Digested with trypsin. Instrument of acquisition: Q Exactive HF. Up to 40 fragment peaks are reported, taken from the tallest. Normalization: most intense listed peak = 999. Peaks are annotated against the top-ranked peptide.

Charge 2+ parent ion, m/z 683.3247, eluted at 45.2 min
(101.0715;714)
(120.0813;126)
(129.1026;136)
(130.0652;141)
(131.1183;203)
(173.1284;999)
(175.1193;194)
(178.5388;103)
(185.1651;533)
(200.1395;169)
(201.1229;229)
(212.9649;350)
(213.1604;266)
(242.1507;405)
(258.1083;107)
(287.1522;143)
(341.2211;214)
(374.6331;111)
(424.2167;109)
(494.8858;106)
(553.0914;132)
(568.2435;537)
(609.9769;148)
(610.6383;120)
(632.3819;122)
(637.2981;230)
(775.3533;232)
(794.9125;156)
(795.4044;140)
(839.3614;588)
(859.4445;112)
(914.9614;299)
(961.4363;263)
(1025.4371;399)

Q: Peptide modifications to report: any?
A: Yes, as follows: oxidation on M9.

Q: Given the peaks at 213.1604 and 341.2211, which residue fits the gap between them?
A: The residue matching the gap of 128.0607 is glutamine (Q), residue mass 128.0586.

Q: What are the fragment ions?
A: 175.1193: y1, 637.2981: y5, 839.3614: y7, 1025.4371: y8, 213.1604: b2, 341.2211: b3, 961.4363: y8-64, 568.2435: y9-18^2, 185.1651: a2, 101.0715: imm Q

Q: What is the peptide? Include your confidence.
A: VLQWSDSEM(+15.99)VR - near certain, 98%

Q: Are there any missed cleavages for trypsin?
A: No missed cleavages.

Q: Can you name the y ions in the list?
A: y1, y5, y7 and y8.

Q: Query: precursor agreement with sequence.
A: Theoretical m/z 683.3270; mass error -3.4 ppm.